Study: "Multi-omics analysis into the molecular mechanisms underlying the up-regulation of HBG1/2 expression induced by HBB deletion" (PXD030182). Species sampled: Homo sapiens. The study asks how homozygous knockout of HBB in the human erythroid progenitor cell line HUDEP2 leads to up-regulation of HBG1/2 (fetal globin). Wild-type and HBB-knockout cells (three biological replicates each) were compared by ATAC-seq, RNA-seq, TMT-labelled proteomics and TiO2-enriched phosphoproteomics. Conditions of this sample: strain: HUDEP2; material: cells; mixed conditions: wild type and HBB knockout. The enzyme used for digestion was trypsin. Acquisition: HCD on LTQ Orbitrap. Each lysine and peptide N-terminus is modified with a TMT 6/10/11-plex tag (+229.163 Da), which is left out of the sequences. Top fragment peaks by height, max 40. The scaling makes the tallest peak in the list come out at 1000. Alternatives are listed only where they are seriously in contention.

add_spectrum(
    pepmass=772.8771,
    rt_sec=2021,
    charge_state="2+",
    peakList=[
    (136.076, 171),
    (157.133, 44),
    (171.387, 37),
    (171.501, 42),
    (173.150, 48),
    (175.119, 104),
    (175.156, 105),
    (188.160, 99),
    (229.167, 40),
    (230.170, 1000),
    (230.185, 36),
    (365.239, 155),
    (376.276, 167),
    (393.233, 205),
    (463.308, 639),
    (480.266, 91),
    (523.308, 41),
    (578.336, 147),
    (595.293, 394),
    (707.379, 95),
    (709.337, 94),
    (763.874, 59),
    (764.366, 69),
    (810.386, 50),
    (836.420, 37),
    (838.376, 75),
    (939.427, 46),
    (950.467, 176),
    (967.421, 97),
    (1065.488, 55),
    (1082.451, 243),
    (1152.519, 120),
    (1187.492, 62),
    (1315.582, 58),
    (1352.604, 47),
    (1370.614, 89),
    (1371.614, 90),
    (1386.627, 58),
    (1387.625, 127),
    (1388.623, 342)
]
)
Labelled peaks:
- whole tag, 230.170
- y2, 463.308
- b3, 595.293
- b7, 1082.451
- b1, 393.233
- y6, 950.467
- Y immonium, 136.076
- y1, 376.276
- a1, 365.239
- y3, 578.336
- y8, 1152.519
- b6, 967.421
- y4, 707.379
- b4, 709.337
- b2, 480.266
- b5, 838.376
- precursor-NH3 2+, 764.366
- precursor-H2O 2+, 763.874
- y7, 1065.488
- a5, 810.386
- a6, 939.427
- y5, 836.420
Proposed sequence: YSDNEEDSK
Certainty: 99%
Elemental formula: C59[13C]8H103N13[15N]2O26
Calculated monoisotopic mass: 1543.7408 Da
Error: -0.7 ppm
Explained intensity: 74%
Bond coverage: 8 of 8
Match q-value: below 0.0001
From protein: Lamina-associated polypeptide 2, isoforms beta/gamma (TMPO, P42167)
Organism: Homo sapiens
Order not shown by the fragments: none